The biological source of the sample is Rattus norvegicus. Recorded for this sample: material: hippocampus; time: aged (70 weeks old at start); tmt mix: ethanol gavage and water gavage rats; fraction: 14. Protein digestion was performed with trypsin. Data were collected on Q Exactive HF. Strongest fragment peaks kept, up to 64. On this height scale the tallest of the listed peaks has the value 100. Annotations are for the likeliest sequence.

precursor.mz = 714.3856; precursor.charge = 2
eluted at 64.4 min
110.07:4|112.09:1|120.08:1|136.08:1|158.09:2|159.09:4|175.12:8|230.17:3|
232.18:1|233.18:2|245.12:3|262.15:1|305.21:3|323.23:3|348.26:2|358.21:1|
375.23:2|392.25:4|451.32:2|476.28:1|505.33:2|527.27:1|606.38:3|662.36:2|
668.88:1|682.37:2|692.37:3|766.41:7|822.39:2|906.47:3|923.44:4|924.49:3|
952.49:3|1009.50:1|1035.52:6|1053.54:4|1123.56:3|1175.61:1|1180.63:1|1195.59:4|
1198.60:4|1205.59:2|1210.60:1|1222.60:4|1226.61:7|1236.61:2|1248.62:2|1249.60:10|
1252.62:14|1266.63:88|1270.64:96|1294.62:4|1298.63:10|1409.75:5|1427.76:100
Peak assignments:
112.09	immonium R-NH3
158.09	y1-NH3
159.09	immonium W
175.12	y1
245.12	y2-NH3
262.15	y2
305.21	intact tag
358.21	y3-NH3
375.23	y3
392.25	b1
476.28	y4
505.33	b2
606.38	b3
662.36	y5
766.41	b4
822.39	y6
923.44	y7
924.49	a5
952.49	b5
1035.52	b6-H2O
1053.54	b6
1427.76	precursor
Proposed peptide: [TMTpro]-SITC[Carbamidomethyl]WTLSR
Match confidence: high, 90%
Also possible: none close
Modified residues: a TMTpro tag on the N-terminus and carbamidomethylation on C4; Calculated mass: 1426.7563 Da; Precursor error: +0.2 ppm; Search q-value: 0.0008; Species: Rattus norvegicus; Observed mass: 1426.757 Da